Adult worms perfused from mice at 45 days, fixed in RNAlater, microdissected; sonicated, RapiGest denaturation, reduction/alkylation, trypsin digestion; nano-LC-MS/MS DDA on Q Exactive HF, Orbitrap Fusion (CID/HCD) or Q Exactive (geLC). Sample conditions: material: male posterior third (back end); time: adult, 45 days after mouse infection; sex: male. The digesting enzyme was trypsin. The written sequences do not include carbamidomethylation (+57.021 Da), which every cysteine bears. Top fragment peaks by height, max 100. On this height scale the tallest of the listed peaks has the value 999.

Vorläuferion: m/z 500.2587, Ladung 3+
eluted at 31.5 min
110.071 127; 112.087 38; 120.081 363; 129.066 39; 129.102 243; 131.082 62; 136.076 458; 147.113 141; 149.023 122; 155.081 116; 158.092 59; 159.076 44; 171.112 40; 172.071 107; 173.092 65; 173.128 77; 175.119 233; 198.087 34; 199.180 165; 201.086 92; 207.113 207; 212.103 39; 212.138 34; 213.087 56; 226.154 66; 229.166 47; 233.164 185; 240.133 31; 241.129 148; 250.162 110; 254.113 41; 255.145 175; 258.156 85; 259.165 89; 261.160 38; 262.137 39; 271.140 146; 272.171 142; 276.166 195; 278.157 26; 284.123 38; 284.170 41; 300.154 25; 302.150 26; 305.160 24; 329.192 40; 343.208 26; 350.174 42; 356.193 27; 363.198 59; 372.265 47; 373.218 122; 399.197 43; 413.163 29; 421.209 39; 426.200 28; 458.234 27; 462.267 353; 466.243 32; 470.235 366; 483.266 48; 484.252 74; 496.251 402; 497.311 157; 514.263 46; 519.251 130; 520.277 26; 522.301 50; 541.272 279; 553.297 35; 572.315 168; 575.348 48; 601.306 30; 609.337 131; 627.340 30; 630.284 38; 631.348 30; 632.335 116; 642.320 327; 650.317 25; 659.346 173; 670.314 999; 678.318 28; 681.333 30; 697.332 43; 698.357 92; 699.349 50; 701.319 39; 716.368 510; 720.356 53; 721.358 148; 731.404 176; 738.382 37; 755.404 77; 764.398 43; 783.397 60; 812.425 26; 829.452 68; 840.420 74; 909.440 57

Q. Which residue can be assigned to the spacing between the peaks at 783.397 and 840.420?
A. The spacing of 57.023 matches glycine (G), whose residue mass is 57.021.

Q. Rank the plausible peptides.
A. TRPDAELGSAQTPR
Probability: 0.99
Other contenders: nothing close

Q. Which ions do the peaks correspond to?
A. immonium R-NH3 = 112.087; SA-CO internal = 131.082; y(1)-NH3 = 158.092; SA internal = 159.076; LG internal = 171.112; AE-CO internal = 173.092; y(1) = 175.119; AE internal = 201.086; PD internal = 213.087; b(2)-NH3 = 241.129; y(2)-NH3 = 255.145; b(2) = 258.156; b(5)-H2O^2+ = 262.137; b(5)^2+ = 271.140; y(2) = 272.171; PDA internal = 284.123; ELG internal = 300.154; y(7)-NH3^2+ = 350.174; y(3)-NH3 = 356.193; y(3) = 373.218; PDAE internal = 413.163; b(4) = 470.235; y(4)-H2O = 483.266; y(4)-NH3 = 484.252; b(5) = 541.272; y(5) = 572.315; y(6)-NH3 = 642.320; y(6) = 659.346; b(6) = 670.314; y(7)-H2O = 698.357; y(7) = 716.368; a(7) = 755.404; b(7) = 783.397; y(8)-NH3 = 812.425; y(8) = 829.452; b(8) = 840.420; b(9)-H2O = 909.440

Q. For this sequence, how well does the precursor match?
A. +0.5 ppm, based on a calculated m/z of 500.2585.

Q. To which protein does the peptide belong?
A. Titin (A0A5K4F2F1), residues 872 to 885 (not unique: other genes encoding it, 1).

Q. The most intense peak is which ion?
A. The ion b(6) gives the peak at m/z 670.314; it corresponds to the first 6 residues (TRPDAE), charge 1+.

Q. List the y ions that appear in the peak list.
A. y1, y2, y3, y5, y6, y7 and y8.